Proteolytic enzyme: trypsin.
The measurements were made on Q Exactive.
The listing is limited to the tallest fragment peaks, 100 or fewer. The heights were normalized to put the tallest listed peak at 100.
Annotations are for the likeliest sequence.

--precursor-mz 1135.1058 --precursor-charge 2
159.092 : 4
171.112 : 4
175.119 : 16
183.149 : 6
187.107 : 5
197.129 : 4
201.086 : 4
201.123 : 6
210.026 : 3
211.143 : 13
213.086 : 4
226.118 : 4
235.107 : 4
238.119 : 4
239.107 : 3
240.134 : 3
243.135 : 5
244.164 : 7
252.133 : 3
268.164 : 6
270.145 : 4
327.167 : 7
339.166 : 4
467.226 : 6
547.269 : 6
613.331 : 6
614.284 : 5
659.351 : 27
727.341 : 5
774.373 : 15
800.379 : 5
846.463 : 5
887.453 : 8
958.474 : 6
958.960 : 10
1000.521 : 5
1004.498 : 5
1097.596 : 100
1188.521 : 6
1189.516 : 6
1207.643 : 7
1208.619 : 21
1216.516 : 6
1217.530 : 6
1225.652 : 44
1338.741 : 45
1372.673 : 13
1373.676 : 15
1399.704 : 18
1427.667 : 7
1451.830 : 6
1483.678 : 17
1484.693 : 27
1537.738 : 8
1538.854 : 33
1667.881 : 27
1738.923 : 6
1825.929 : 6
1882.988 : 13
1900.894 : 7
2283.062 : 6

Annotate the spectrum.
175.119  y1 +R
659.351  y5
774.373  y6 +D
887.453  y7 +L
1097.596  y9 +PL
1225.652  y10 +Q
613.331  y10 2+
1338.741  y11 +I
1451.830  y12 +L
1538.854  y13 +S
1667.881  y14 +E
1738.923  y15 +A
1882.988  y17 +GS
187.107  b2 +VS
1207.643  y10-H2O
1208.619  y10-NH3
268.164  b3-H2O
800.379  b9-H2O
183.149  internal PL-CO
201.086  internal AE
201.123  internal VT
211.143  internal PL
226.118  internal QP
243.135  internal LE

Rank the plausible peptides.
VSVTGSAESLIQPLLDNQLER
Conf.: 0.99
Close rivals: none in contention

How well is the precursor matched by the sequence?
We calculate m/z 1135.1053, so the error is +0.4 ppm.

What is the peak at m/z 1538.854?
m/z 1538.854 is due to y13, that is, the last 13 residues (SLIQPLLDNQLER), charge 1+.

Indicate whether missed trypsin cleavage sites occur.
There are none.